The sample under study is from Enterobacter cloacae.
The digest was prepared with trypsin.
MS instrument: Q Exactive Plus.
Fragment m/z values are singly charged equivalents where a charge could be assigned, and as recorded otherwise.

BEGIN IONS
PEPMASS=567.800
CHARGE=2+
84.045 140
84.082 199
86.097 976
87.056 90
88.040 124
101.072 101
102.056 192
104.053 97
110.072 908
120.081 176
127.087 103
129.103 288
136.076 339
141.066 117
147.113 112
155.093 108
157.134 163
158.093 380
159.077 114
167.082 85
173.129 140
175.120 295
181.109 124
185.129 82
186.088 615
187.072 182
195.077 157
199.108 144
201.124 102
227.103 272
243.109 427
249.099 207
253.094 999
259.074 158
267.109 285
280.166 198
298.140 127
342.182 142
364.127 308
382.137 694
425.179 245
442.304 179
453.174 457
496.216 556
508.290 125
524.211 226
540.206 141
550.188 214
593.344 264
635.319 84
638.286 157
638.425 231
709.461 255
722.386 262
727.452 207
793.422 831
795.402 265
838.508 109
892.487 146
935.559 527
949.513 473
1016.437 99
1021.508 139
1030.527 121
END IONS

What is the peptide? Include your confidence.
1) NAGVAEGTLFR	almost certain

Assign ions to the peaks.
imm(E-H2O) 84.05
imm(L/I) 86.10
a1+ 87.06
imm(E) 102.06
imm(F) 120.08
a2+ 158.09
y1+ 175.12
b2+ 186.09
b3+ 243.11
b4+ 342.18
y5+ 593.34
y6+ 722.39
y7+ 793.42
b9-H2O+ 795.40
y8+ 892.49
y9+ 949.51

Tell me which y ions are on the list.
y1, y5, y6, y7, y8 and y9.

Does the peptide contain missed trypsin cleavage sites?
No, none.

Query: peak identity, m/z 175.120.
mz=175.120; ion=y1+; description=the last residue (R), charge 1+